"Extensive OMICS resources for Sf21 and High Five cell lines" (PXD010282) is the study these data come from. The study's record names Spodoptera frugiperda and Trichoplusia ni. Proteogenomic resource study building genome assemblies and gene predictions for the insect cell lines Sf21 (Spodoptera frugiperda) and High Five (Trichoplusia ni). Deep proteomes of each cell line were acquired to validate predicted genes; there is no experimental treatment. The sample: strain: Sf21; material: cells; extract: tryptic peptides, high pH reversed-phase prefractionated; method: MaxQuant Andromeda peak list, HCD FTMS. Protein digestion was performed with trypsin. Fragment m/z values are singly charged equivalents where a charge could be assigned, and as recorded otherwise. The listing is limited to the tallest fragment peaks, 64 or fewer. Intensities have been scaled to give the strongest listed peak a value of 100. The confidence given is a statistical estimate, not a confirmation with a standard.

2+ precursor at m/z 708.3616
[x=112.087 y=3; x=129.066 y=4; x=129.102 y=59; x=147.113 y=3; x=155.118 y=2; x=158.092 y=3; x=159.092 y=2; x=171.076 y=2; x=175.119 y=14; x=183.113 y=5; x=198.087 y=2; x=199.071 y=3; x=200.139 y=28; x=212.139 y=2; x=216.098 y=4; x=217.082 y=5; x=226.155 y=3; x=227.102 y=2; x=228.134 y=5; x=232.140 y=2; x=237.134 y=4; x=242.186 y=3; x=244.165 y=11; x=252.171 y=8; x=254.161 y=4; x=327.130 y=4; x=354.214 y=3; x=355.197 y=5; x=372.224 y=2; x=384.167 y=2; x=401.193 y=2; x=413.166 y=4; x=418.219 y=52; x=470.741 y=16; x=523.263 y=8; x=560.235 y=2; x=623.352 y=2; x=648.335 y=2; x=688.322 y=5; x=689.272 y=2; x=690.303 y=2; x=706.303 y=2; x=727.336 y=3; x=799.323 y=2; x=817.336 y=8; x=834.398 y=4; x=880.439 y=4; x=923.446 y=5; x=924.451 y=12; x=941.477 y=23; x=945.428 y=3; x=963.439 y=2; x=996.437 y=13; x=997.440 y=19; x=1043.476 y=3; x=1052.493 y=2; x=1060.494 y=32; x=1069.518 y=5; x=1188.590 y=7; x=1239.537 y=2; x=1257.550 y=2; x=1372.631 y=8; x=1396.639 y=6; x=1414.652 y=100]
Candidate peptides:
1. NLKPEGEFEQPK 99%
Modifications: none | Chemical formula: C63H98N16O21 | Intensity explained: 31% | Bond coverage: 8 of 11 | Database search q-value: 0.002 | Neutral mass: 1414.709 Da
Assignments: y1-H2O (129.102) | y1 (147.113) | a2 (200.139) | y2-H2O (226.155) | b2 (228.134) | y2 (244.165) | y3-H2O (354.214) | y3-NH3 (355.197) | y3 (372.224) | y5 (648.335) | y7 (834.398) | y8-H2O (945.428) | y8 (963.439) | y9-NH3 (1043.476) | y9 (1060.494) | y10 (1188.590)